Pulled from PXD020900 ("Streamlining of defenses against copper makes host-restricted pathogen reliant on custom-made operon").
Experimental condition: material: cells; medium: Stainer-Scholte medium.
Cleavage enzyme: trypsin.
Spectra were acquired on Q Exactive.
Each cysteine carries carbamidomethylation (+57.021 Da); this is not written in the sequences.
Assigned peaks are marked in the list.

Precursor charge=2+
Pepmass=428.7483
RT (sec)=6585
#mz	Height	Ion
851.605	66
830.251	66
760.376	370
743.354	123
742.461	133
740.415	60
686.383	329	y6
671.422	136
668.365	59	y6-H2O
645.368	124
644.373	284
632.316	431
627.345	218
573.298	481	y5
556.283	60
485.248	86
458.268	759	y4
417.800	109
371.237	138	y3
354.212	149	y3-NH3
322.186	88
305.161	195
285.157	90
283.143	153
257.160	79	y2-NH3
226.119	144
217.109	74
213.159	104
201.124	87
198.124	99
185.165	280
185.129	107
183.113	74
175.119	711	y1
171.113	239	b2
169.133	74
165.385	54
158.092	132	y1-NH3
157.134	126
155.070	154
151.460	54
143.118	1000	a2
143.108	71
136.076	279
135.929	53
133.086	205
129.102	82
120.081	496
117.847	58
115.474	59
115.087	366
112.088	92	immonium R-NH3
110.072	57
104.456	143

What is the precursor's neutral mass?
855.482 Da; that is (m/z − 1.00728) times 2.

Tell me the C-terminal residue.
The residue is arginine (R).

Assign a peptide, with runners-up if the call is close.
GLLDSPVR [99%]